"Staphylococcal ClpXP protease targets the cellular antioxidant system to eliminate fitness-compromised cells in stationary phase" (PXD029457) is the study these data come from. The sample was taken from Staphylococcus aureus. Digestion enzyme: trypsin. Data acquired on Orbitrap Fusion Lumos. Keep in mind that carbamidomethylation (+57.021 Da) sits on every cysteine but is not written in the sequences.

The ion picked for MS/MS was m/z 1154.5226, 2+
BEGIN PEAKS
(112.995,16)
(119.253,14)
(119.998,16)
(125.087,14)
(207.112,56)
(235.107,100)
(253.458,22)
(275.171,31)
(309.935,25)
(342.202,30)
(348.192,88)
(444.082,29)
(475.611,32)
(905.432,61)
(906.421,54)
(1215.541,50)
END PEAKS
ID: AYLIDLDGTMYM(ox)GTDEIDGAK
Match confidence: 0.80
Not ruled out: AYLIDLDGTM(ox)YMGTDEIDGAK, probability 0.10
The fragments leave the site open.
Protein match: Acid sugar phosphatase (nagD, Q99VE8)
Species: Staphylococcus aureus
Measured neutral mass: 2307.031 Da
Ion assignments (best match): 275.171 y3; 905.432 y9; 1215.541 y11; 235.107 b2; 348.192 b3; 207.112 a2; 342.202 int. LID